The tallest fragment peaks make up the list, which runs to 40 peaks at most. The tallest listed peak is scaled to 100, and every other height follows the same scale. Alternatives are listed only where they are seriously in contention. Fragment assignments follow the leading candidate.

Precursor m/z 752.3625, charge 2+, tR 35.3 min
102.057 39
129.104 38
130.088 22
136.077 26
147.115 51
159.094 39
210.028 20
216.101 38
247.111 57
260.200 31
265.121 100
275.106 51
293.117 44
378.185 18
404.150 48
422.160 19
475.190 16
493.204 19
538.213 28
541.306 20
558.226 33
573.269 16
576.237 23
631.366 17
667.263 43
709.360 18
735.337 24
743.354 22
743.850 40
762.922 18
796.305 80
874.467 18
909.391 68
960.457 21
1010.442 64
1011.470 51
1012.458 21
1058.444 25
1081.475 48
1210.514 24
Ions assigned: {"147.115": "y1", "260.200": "y2", "631.366": "y5", "216.101": "b2", "1058.444": "b9", "129.104": "y1-H2O", "130.088": "y1-NH3", "743.354": "precursor-H2O++", "743.850": "precursor-NH3++", "136.077": "imm. Y", "159.094": "imm. W"}
Peptide call: NTNYHQDGQWLK 0.99
Monoisotopic mass: 1502.6902 Da | Precursor mass error: +13.4 ppm | Backbone bonds with an ion: 5 of 11 | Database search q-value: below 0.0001 | Observed mass: 1502.710 Da | Residues whose order the peaks leave open: N1-T2, N3-D7, G8-Q9

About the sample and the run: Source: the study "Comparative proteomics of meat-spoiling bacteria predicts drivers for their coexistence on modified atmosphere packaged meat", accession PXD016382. The sample: material: bacterial cells; medium: meat simulation medium; time: exponential growth phase. The proteins underwent trypsin digestion. Mass spectrometer Q Exactive HF-X, fragmentation HCD.